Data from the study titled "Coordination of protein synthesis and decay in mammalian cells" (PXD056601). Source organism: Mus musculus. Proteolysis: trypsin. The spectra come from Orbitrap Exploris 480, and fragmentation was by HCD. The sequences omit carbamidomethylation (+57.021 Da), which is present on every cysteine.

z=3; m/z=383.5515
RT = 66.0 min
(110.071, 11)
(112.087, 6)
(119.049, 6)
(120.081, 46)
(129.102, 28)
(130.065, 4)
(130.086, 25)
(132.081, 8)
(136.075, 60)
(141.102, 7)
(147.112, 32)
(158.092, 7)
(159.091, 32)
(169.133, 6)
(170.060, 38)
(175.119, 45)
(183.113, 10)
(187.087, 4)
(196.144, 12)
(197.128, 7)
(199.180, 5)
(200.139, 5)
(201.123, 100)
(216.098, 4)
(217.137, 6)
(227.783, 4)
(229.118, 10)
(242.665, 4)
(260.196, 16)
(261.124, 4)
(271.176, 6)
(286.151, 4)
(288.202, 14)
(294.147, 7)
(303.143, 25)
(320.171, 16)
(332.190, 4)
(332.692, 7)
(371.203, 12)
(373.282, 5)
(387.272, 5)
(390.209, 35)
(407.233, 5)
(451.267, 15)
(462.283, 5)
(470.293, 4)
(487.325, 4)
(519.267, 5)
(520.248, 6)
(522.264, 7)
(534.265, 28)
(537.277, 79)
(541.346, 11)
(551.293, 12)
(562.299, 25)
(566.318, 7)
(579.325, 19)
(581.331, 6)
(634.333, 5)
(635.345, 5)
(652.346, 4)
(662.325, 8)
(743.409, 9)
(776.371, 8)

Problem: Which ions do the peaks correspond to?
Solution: 147.11 -> y1 +K; 260.20 -> y2 +L; 373.28 -> y3 +L; 487.33 -> y4 +N; 320.17 -> b2 +YR; 534.27 -> b4 +VD; 662.33 -> b5 +Q; 776.37 -> b6 +N; 129.10 -> y1-H2O; 130.09 -> y1-NH3; 470.29 -> y4-NH3; 303.14 -> b2-NH3; 634.33 -> a5; 371.20 -> int. RVD; 112.09 -> imm(R-NH3); 136.08 -> imm(Y)

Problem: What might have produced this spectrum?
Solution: YRVDQNLLK (very high)

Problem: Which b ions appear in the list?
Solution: b2, b4, b5 and b6.

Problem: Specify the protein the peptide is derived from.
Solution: Thimet oligopeptidase (Thop1, Q8C1A5), residues 349 to 357.

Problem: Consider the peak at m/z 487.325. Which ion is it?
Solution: You are looking at y4 at m/z 487.325, which corresponds to the last 4 residues (NLLK), charge 1+.

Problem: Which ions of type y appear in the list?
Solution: y1, y2, y3 and y4.